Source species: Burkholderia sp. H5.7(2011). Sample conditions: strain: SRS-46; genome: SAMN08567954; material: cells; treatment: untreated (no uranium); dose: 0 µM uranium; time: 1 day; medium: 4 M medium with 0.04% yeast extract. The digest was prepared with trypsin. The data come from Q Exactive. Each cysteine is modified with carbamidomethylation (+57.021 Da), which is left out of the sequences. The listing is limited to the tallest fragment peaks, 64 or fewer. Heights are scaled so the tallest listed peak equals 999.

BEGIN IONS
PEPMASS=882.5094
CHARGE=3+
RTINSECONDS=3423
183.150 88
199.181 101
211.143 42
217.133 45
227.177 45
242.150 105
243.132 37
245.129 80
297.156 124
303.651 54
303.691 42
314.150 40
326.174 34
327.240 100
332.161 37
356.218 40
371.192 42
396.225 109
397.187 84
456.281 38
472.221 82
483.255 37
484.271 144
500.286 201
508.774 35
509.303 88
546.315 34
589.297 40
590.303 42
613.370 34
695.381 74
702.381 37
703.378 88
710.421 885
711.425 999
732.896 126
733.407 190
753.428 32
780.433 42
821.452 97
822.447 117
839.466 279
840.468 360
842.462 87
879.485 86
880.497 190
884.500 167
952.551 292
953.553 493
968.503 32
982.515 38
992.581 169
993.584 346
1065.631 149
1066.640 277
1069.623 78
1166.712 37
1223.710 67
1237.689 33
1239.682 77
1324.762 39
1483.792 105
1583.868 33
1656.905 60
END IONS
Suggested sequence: LAGIEPAQVLPFSTGVILEPLPIDR [very likely, 90%]
Modifications: none
Formula: C123H201N29O35
Calculated monoisotopic mass: 2644.4840 Da
Precursor mass error: +8.5 ppm
Intensity explained: 35%
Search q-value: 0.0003
Residues whose order the peaks leave open: L1-G3, I4-Q8, V9-L10, P11-V16, P22-R25
Peak assignments:
710.421	y6
952.551	y8
839.466	y7
500.286	y4
992.581	b10
1065.631	y9
297.156	int PAQ
822.447	y7-NH3
396.225	int PAQV
242.150	b3
821.452	y7-H2O
371.192	int AGIE
780.433	b8
589.297	int PFSTGV
356.218	int ILE
314.150	int PFS-H2O
332.161	int PFS
483.255	y4-NH3
613.370	y5
326.174	int PID